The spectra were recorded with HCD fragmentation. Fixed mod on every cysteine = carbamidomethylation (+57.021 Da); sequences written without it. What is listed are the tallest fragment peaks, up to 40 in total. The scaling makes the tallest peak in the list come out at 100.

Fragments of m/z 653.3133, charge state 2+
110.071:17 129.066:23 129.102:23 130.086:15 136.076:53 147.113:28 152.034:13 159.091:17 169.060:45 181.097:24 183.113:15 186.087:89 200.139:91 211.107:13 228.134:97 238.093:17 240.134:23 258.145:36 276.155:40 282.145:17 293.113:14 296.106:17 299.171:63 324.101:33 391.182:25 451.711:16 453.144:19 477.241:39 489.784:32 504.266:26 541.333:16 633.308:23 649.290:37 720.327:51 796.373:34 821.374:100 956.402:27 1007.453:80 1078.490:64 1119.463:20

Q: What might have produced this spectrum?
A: NLAWTAGN[+0.9840]SNTR
Reliability: secure

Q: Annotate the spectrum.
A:
m/z 477.241: y4
m/z 649.290: y6
m/z 720.327: y7
m/z 821.374: y8
m/z 1007.453: y9
m/z 1078.490: y10
m/z 228.134: b2
m/z 299.171: b3
m/z 211.107: b2-NH3
m/z 282.145: b3-NH3
m/z 200.139: a2
m/z 129.066: AG internal
m/z 159.091: W immonium

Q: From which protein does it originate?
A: Non-selective voltage-gated ion channel VDAC1 (VDAC1, P21796), residues 207 to 218.

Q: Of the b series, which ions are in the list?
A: b2 and b3.

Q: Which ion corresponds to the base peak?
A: The annotation at m/z 821.374 is y8, which stands for the last 8 residues (TAGNSNTR), charge 1+.

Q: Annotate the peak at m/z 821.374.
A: mz=821.374; ion=y8; description=the last 8 residues (TAGNSNTR), charge 1+